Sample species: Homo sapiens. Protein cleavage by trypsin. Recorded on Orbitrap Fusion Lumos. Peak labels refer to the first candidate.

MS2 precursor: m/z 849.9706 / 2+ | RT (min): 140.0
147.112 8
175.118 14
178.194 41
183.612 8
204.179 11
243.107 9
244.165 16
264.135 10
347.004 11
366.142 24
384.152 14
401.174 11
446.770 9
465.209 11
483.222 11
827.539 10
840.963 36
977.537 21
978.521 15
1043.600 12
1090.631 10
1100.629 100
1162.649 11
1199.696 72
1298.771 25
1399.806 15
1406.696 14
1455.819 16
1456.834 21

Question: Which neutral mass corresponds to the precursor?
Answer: Computed: 1697.927 Da. Method: (m/z − 1.00728) × 2.

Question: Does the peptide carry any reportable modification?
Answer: No modifications to list.

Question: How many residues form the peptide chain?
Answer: It contains 16 residues.

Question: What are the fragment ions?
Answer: 1100.629: y10; 1199.696: y11; 840.963: p-18(2+); 1298.771: y12; 1456.834: y14; 1399.806: y13; 175.118: y1; 384.152: b4-17; 1043.600: y9; 483.222: b5-17; 401.174: b4; 827.539: y7; 243.107: b2

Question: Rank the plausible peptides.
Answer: QNGTVVGTDIAELLLR - very strong, 99%

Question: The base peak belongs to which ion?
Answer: Ion y10 is the peak at m/z 1100.629: the last 10 residues (GTDIAELLLR), charge 1+.

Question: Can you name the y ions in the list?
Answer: y1, y7, y9, y10, y11, y12, y13 and y14.

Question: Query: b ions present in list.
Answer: b2 and b4.